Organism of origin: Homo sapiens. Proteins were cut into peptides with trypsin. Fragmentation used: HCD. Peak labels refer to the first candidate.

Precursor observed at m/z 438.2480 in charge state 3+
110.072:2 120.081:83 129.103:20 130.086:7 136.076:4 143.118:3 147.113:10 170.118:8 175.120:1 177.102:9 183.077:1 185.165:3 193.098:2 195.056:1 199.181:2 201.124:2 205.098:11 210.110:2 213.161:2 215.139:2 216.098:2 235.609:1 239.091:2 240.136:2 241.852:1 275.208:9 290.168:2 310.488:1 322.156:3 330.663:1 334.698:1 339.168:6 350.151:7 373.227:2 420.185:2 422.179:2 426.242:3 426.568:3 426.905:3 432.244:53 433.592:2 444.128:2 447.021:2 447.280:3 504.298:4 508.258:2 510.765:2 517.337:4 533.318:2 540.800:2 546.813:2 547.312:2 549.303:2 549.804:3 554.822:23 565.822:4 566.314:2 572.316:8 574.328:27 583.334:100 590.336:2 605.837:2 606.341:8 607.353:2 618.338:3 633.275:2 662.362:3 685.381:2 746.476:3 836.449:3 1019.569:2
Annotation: 120.081: Imm-F, 129.103: y1-H2O, 130.086: y1-NH3, 147.113: y1, 177.102: a2, 205.098: b2, 216.098: int TN, 275.208: y2, 420.185: b4, 432.244: precursor-H2O³⁺, 447.280: y7²⁺, 504.298: y8²⁺, 510.765: b9-H2O²⁺, 517.337: y4, 554.822: y9²⁺, 574.328: y10-H2O²⁺, 583.334: y10²⁺, 746.476: y6
Shortlist:
1) FGTNFTKLEKK (99%)
Modified residues: none
Calculated mass: 1311.7187 Da
Mass error: +2.6 ppm
Matched intensity: 72%
Bond coverage: 8 of 10
Protein: Thioredoxin domain-containing protein 9 (TXNDC9, O14530)
Stretches of unproven order: T6-K7, L8-E9